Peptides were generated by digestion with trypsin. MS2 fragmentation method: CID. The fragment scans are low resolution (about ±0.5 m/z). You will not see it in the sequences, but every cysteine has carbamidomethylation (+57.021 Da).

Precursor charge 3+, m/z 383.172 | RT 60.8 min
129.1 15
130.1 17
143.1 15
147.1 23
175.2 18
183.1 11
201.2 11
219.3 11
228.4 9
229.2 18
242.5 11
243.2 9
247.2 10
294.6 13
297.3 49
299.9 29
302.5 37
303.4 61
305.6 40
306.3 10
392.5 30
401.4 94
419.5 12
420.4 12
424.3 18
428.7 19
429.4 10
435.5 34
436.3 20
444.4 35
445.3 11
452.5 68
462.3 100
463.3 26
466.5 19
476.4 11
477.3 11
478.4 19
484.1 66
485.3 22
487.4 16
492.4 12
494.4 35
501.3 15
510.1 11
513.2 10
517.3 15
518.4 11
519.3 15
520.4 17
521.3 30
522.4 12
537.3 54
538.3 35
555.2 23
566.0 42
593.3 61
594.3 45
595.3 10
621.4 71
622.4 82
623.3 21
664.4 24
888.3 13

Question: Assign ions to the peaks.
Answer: y4 (462.3); y7 2+ or b6 2+ (401.4); b3 (484.1); y5 (593.3); y5 2+ (297.3); y8 2+ (494.4); y4 isotope (463.3); y6 (664.4); y1 (147.1); b4 (555.2); y1-NH3 (130.1); y1-H2O (129.1); b8 2+ (501.3); b7 (888.3)

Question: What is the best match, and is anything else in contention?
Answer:
1. CWHAMDSLK - 99%

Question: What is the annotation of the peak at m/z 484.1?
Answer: The identity of the m/z 484.1 peak is b3: the first 3 residues (CWH), charge 1+.